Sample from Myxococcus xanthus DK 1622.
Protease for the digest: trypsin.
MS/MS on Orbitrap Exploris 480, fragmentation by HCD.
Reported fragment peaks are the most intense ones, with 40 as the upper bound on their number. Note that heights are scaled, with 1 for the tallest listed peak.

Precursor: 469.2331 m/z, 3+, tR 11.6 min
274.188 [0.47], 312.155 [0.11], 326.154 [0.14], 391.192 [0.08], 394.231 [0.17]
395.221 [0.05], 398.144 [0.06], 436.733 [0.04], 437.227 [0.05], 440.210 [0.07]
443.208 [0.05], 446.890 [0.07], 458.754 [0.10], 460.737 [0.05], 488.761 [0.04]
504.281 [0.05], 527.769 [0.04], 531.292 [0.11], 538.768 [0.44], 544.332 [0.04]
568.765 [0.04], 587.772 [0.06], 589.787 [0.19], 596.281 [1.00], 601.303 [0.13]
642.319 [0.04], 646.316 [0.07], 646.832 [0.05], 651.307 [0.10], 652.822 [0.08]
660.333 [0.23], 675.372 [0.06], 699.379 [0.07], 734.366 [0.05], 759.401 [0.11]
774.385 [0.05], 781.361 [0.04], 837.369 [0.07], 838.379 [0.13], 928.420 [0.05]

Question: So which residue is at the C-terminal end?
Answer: Arginine, R.

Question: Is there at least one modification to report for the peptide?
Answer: Yes. Modification(s): carbamidomethylation on C4.

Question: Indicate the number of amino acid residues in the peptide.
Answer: 13 amino acid residues.

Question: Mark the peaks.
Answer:
m/z 544.332: y5
m/z 394.231: y8^2
m/z 458.754: y9^2
m/z 538.768: y10^2
m/z 596.281: y11^2
m/z 652.822: y12^2
m/z 587.772: y11-NH3^2
m/z 312.155: b3-H2O

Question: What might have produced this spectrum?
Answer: TLDC[+57.0215]EGSVGGVRR [99%]

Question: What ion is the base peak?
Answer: m/z 596.281 represents y11^2, namely the last 11 residues (DCEGSVGGVRR), charge 2+.

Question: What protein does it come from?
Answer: Aspartokinase (MXAN_4877, Q1D2T9), residues 287 to 299.

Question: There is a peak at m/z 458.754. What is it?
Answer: m/z: 458.754 | Ion: y9^2 | Description: the last 9 residues (EGSVGGVRR), charge 2+